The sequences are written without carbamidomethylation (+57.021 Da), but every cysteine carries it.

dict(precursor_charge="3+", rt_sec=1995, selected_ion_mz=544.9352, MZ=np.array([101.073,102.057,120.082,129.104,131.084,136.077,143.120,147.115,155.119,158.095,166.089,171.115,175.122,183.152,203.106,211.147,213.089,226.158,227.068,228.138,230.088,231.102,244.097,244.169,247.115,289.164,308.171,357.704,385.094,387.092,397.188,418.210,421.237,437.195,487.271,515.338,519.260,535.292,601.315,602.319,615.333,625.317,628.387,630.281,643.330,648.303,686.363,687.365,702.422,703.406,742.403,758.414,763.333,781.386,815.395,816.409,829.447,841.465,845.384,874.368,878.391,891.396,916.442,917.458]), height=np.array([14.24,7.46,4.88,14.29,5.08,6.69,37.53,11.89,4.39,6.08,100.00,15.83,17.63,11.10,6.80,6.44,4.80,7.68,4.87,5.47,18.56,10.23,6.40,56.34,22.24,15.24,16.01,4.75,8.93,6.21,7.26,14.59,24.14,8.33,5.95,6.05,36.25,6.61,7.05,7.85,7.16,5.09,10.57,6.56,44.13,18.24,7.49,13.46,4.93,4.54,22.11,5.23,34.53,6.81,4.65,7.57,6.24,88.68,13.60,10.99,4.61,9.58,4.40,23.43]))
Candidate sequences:
1. SATHFVVQDETENR - almost certain, 99%
PTMs: none
Formula: C68H105N21O26
Theoretical neutral mass: 1631.7540 Da
Mass error: +18.2 ppm
Matched intensity: 31%
Bonds covered: 9 of 13
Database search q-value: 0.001
From protein: Putative hemin transport system permease protein HrtB (BTBSAS_10223, A0A1D2KZ04)
Location: 51-64
Cleavage: one end was not made by the enzyme
Residues the ladder does not order: S1-H4, F5-V6
Ions assigned: [(175.122, "y1"), (289.164, "y2"), (418.210, "y3"), (519.260, "y4"), (648.303, "y5"), (763.333, "y6"), (891.396, "y7"), (397.188, "b4"), (643.330, "b6"), (742.403, "b7"), (158.095, "y1-NH3"), (874.368, "y7-NH3"), (437.195, "y7-H2O^2"), (625.317, "b6-H2O"), (131.084, "a2"), (615.333, "a6"), (101.073, "imm Q"), (102.057, "imm E"), (120.082, "imm F")]

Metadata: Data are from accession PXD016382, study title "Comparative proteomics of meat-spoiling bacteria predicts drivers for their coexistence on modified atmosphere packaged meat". Conditions of this sample: material: bacterial cells; medium: meat simulation medium; time: exponential growth phase. The digesting enzyme was trypsin. Acquisition: HCD on Q Exactive HF-X.